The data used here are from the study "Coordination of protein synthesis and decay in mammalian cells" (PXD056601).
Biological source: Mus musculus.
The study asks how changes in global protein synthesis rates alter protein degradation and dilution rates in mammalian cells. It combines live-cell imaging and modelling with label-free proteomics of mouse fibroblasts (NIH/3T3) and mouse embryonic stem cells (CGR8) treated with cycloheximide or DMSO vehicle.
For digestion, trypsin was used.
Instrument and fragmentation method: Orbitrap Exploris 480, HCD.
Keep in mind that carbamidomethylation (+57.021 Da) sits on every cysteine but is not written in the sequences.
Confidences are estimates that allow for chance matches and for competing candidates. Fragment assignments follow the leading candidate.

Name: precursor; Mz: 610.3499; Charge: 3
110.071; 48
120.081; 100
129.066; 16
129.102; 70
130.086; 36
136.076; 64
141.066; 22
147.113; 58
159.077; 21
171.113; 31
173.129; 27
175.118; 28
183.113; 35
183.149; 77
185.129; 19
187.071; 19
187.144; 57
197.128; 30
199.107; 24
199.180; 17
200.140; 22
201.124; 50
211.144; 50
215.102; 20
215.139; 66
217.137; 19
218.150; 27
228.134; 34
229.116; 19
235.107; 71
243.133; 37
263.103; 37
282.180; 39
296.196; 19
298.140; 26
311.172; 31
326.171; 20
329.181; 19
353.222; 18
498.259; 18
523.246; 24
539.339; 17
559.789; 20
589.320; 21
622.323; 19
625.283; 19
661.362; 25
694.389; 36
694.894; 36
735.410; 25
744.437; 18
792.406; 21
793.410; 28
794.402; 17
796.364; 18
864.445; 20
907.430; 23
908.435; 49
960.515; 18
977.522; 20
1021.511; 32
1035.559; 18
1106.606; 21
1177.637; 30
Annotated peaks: 147.11: y1 +K | 218.15: y2 +A | 744.44: y6 | 1035.56: y8 +YQ | 1106.61: y9 +A | 1177.64: y10 +A | 589.32: y10++ | 694.39: y12++ +PL | 129.07: b2 +GA | 228.13: b3 +V | 329.18: b4 +T | 129.10: y1-H2O | 130.09: y1-NH3 | 201.12: y2-NH3 | 311.17: b4-H2O | 200.14: a3 | 282.18: int(PLA) | 110.07: Imm-H | 136.08: Imm-Y | 694.89: y12++ M+1
Top hit: GAVTLPLAAYQHYILAK - confident, 99%
Calculated mass: 1828.0247 Da | Precursor error: +1.7 ppm | Backbone bonds with an ion: 10 of 16 | From protein: Cytochrome c oxidase assembly protein COX18, mitochondrial (Cox18, Q8VC74) | Residues: 92-108 | Organism: Mus musculus | Observed mass: 1828.028 Da | Residues whose order the peaks leave open: G1-A2, P6-L7, Y10-Q11, H12-L15